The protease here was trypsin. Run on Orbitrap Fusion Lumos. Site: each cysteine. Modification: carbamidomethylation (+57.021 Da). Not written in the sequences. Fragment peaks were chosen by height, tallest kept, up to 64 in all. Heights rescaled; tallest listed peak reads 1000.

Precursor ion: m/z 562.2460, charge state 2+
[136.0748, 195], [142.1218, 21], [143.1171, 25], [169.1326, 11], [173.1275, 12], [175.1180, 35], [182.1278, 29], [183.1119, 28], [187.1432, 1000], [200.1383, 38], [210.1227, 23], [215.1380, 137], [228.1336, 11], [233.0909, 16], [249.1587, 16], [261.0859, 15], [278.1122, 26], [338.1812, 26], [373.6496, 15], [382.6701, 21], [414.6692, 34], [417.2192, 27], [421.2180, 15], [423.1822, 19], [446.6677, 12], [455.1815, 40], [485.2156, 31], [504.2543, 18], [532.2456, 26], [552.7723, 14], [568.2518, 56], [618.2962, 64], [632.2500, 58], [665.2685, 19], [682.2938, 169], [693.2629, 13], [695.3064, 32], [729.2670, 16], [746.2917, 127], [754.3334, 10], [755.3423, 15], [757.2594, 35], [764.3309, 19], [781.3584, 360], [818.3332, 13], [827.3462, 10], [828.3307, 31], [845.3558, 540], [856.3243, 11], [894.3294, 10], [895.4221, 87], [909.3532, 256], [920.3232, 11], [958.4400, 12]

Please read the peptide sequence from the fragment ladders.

Precursor (2+) at m/z 562.2460: neutral mass 1122.477 Da.

y series | from C-terminus | start H2O + H+ (19.018):
y1 175.1180: +156.1002 = R
y2 338.1812: +163.0632 = Y
y3 485.2156: +147.0344 = M(+15.99)
y4 632.2500: +147.0344 = M(+15.99)
y5 746.2917: +114.0417 = N
y6 909.3532: +163.0615 = Y
Delta (MH+ - last y): 214.13 = a gap (could be L/I + T, in either order)

Putting the steps together: (214.13 Da)YNM[Oxidation]M[Oxidation]YR. This is not a full sequence.

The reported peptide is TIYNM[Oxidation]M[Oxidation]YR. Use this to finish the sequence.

214.13 Da is TI, whose residues add up to 214.132.
The whole peptide comes to 1122.484 Da, against 1122.477 measured.

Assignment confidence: firm
Peak identities:
immonium Y	136.0748
y1	175.1180
a2	187.1432
b2	215.1380
int. YN	278.1122
y2	338.1812
y5++	373.6496
y3-CH4SO	421.2180
y6-CH4SO++	423.1822
y6-NH3++	446.6677
y6++	455.1815
y3	485.2156
y4-CH4SO	568.2518
y4	632.2500
y5-CH4SO	682.2938
y5-NH3	729.2670
y5	746.2917
y6-CH4SO	845.3558
y6	909.3532
y7-CH4SO	958.4400
Probably mixed in: QVLSYDNQR (2+, m/z 561.78): b2 228.1336, y3 417.2192, y4 532.2456, y5 695.3064, y7 895.4221